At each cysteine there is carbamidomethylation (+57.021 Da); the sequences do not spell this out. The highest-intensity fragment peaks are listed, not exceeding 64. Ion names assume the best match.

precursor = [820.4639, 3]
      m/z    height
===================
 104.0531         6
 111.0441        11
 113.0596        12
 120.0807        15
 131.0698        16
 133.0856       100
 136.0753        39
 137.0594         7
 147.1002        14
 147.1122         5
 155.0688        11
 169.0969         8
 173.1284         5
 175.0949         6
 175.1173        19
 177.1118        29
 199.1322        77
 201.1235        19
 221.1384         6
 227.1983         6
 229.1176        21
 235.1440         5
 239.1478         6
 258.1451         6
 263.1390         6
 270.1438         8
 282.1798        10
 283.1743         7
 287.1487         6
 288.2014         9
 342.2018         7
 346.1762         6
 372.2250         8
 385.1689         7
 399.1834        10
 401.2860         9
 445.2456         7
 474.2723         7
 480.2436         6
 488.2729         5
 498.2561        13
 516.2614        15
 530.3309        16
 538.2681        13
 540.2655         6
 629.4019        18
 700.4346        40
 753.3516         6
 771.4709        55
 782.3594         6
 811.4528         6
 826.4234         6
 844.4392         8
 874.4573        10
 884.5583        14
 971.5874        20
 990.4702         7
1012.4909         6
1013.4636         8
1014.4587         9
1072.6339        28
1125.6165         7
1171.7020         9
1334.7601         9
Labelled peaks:
771.4709,y7
700.4346,y6
136.0753,immonium Y
1072.6339,y10
229.1176,b2
971.5874,y9
175.1173,y1
201.1235,a2
629.4019,y5
530.3309,y4
516.2614,b5
884.5583,y8
498.2561,b5-H2O
282.1798,internal PAI
399.1834,b4-H2O
401.2860,y3
1334.7601,y12
288.2014,y2
1171.7020,y11
169.0969,internal PA
844.4392,b8
342.2018,y6-NH3++
1125.6165,b11
445.2456,internal PAIY
263.1390,internal YV
826.4234,b8-H2O
235.1440,internal YV-CO
488.2729,a5
ID: LDSTVISQPAIYVTSLAAVELLR (99%)
Backbone bonds with an ion: 15 of 22
Stretches of unproven order: L1-D2, S3-V5, I6-Q8, P9-I11

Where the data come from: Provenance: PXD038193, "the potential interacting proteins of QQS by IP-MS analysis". The sample derives from Arabidopsis thaliana. Experimental condition: material: anthers; time: flower stage 12-15; genotype: wild type; extract: anti-FLAG immunoprecipitation. Cleaved with trypsin. Mass spectrometer LTQ, fragmentation HCD.